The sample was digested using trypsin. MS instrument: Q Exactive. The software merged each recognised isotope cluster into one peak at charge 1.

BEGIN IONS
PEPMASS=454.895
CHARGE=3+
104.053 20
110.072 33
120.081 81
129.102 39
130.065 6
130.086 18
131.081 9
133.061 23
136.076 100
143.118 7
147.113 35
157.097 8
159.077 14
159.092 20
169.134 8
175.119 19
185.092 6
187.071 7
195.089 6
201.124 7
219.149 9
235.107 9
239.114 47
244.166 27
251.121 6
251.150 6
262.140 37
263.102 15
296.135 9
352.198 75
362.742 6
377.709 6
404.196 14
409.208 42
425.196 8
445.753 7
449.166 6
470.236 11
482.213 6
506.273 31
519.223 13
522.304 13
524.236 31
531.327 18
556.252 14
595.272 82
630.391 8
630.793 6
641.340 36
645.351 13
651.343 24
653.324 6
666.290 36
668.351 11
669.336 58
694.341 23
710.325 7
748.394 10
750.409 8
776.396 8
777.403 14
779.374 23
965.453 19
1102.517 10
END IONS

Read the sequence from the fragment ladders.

Precursor record: m/z 454.895 | charge 3+ | neutral mass 1361.663 Da.

y series (read from the C-terminus; start 19.018, water plus a proton):
y1 147.113: +128.095 = K
y2 262.140: +115.027 = D
y3 409.208: +147.068 = F
y4 524.236: +115.028 = D
y5 595.272: +71.036 = A
y6 694.341: +99.069 = V
What is left from the last y ion to MH+: 668.33 = a gap (residues unknown)

b-ion series, N-terminus onward, starting at 1.007 (a proton):
b2 239.114: +238.107 = maybe H + T; order not shown
b3 352.198: +113.084 = L/I
b5 506.273: +154.075 = maybe G + P; order not shown
b6 669.336: +163.063 = Y

These singly charged ions give only part of the sequence: <238.107>L<154.075>YVADFDK. Mass does not tell L from I, so L stands for either.

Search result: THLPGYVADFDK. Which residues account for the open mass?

- TH: calculated 238.107, observed 238.107
- PG: calculated 154.074, observed 154.075
Peptide mass: 1361.662 Da (calculated).

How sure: 99%
Identified fragments:
immonium H	110.072
immonium F	120.081
y1-H2O	129.102
y1-NH3	130.086
immonium Y	136.076
y1	147.113
AD-CO internal	159.077
AD internal	187.071
DF-CO internal	235.107
b2	239.114
HL internal	251.150
y2	262.140
DF internal	263.102
b3	352.198
y3	409.208
ADFD internal	449.166
b5	506.273
y4	524.236
y5	595.272
a6	641.340
b6	669.336
y6	694.341